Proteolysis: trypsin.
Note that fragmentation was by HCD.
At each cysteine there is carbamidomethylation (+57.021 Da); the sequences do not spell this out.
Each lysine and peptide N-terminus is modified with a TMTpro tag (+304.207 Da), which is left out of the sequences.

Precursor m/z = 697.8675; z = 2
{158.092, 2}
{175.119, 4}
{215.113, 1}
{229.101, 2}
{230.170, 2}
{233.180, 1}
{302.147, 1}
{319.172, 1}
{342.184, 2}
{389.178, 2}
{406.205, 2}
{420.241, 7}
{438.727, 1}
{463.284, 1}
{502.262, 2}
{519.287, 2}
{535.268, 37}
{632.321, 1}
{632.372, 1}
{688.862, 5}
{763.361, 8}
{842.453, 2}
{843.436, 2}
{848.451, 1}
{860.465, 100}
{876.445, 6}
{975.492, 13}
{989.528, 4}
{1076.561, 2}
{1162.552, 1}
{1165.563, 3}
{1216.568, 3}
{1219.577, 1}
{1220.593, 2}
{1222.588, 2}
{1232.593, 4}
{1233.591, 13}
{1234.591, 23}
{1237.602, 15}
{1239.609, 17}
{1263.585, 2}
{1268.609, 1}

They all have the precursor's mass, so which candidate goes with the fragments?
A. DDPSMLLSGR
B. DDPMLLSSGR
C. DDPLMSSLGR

Candidate B. b and y ion matches: 9 for A, 14 for B and 9 for C.

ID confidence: near certain
Annotated peaks:
ion	m/z
y(1)-NH3+	158.092
y(1)+	175.119
y(2)-NH3+	215.113
int. PM	229.101
y(3)-NH3+	302.147
y(3)+	319.172
int. PML	342.184
y(4)-NH3+	389.178
y(4)+	406.205
b(1)+	420.241
y(5)-NH3+	502.262
y(5)+	519.287
b(2)+	535.268
b(3)+	632.321
y(6)+	632.372
precursor-H2O++	688.862
b(4)+	763.361
y(8)-H2O+	842.453
y(8)-NH3+	843.436
a(5)+	848.451
y(8)+	860.465
b(5)+	876.445
y(9)+	975.492
b(6)+	989.528
b(7)+	1076.561